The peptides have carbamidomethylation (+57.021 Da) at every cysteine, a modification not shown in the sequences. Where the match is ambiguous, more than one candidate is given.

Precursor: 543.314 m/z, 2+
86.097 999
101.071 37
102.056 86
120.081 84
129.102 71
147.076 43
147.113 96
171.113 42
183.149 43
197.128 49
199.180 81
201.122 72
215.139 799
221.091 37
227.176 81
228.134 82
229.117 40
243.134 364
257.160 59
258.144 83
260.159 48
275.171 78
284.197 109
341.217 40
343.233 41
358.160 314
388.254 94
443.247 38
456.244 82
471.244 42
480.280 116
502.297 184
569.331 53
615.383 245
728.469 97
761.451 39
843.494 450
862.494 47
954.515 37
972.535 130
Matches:
* LEDIINLQK: secure
Elemental formula: C48H84N12O16
Calculated mass: 1084.6128 Da
Backbone bonds with an ion: 8 of 8
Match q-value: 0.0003
Taxon: Psylliodes chrysocephalus
Fragment annotation: y1 147.113, y2 275.171, y3 388.254, y4 502.297, y5 615.383, y6 728.469, y7 843.494, y8 972.535, b2 243.134, b3 358.160, b4 471.244, y1-H2O 129.102, y2-H2O 257.160, y2-NH3 258.144, y8-H2O 954.515, a2 215.139, a4 443.247, internal II-CO 199.180, internal DI-CO 201.122, internal II 227.176, internal IN 228.134, internal DI 229.117, internal IIN 341.217, internal DIIN 456.244, Imm-L/I 86.097, Imm-Q 101.071, Imm-E 102.056

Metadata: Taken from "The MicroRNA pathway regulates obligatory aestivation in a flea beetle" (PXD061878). Sampled organism(s): Psylliodes chrysocephalus. The sample: material: whole body, adult females (pool of 4). Enzymatic digestion was performed using trypsin. Tandem mass spectra were obtained on Q Exactive by means of HCD fragmentation.